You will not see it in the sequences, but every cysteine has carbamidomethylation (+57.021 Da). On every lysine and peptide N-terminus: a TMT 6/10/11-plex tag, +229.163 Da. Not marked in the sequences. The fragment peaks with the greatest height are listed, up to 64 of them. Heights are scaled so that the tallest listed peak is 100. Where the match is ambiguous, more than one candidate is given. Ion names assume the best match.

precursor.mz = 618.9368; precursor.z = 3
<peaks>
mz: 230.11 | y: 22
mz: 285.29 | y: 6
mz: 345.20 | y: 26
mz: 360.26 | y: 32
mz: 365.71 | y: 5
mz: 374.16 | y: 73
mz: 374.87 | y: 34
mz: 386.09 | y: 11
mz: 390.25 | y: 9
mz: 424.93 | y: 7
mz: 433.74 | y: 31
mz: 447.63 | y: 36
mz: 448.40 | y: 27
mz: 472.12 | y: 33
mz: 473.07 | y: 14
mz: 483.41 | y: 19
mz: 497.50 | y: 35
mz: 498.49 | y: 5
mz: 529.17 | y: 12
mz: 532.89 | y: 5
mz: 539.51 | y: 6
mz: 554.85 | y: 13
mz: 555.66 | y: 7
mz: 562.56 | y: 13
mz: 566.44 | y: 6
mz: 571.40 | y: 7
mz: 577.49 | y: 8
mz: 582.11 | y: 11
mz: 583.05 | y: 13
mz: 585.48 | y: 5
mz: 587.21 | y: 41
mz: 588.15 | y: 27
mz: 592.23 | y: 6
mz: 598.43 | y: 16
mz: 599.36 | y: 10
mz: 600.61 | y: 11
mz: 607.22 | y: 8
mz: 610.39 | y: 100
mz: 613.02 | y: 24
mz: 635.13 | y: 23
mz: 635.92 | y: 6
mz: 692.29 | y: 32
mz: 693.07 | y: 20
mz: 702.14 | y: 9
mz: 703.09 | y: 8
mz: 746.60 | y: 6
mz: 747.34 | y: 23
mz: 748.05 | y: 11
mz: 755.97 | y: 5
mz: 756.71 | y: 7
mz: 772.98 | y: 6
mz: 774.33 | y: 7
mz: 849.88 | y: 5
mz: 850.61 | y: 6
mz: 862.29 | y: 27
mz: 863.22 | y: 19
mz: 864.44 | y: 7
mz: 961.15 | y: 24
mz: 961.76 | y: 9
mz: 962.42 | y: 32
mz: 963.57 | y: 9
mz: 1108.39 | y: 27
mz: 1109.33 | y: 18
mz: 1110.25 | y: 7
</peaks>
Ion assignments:
- y3+, 472.12
- y4+, 587.21
- y5+, 702.14
- y6+, 862.29
- y8+, 1108.39
- y8++, 554.85
- y11++, 755.97
- b1+, 345.20
- b3+, 610.39
- b4+, 747.34
- b4++, 374.16
- b5++, 447.63
- b6++, 497.50
- b7++, 577.49
- b8++, 635.13
- b3-H2O+, 592.23
- precursor-H2O+++, 613.02
- y3+ isotope, 473.07
- y8+ isotope, 1109.33
What it could be:
* DQHHFVCDDCHR (confidence 99%)
Modified residues: only the fixed ones | Molecular formula: C73[13C]4H112N25[15N]O24S2 | Theoretical neutral mass: 1853.7889 Da | Intensity explained: 48% | Cleavages seen: 8 of 11 | Source protein: Arsenite methyltransferase (PAPYR_6075, A0ABQ8UL97) | Protein positions: 482-493 | Taxon: Paratrimastix pyriformis | Observed mass: 1853.789 Da | Order not fixed by the main ion series: Q2-H3, C10-R12

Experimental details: Species: Paratrimastix pyriformis. Conditions of this sample: material: cells; tmt channels: differential centrifugation subcellular fractions (LOPIT). Digestion: trypsin. The spectra come from Orbitrap Fusion, and fragmentation was by CID. Fragment masses are of low resolution, good to about 0.5 m/z.